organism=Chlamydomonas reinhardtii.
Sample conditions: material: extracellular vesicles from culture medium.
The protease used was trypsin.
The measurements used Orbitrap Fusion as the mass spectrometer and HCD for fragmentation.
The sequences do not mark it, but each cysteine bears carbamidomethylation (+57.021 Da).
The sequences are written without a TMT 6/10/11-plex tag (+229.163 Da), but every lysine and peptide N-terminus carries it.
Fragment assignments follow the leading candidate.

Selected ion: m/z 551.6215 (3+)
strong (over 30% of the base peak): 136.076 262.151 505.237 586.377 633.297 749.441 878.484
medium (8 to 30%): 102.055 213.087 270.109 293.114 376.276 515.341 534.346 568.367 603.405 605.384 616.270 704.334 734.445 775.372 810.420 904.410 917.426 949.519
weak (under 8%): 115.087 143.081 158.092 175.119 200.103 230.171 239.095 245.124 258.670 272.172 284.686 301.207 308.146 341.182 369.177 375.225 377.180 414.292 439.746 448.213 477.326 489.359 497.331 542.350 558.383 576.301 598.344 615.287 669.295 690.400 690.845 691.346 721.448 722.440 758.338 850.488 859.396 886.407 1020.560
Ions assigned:
- 102.055: E immonium
- 115.087: int. AA-CO
- 136.076: Y immonium
- 143.081: int. AA
- 158.092: y1-NH3
- 175.119: y1
- 200.103: int. AQ
- 230.171: intact tag
- 245.124: y2-NH3
- 262.151: y2
- 293.114: int. YE
- 301.207: b1
- 308.146: y6-H2O(2+)
- 377.180: y3
- 414.292: b2
- 448.213: y4
- 497.331: b3-H2O
- 505.237: y5
- 515.341: b3
- 558.383: a4
- 568.367: b4-H2O
- 586.377: b4
- 615.287: y6-H2O
- 616.270: y6-NH3
- 633.297: y6
- 704.334: y7
- 721.448: a5
- 749.441: b5
- 758.338: y8-NH3
- 775.372: y8
- 850.488: a6
- 878.484: b6
- 886.407: y9-H2O
- 904.410: y9
- 949.519: b7
- 1020.560: b8
Candidate: ALTAYEAAQGADSR
Confidence: high, 99%
Close rivals: none in contention
Modifications: only the fixed ones
Molecular formula: C67[13C]4H114N19[15N]O25
Backbone bonds with an ion: 13 of 13
Organism: Chlamydomonas reinhardtii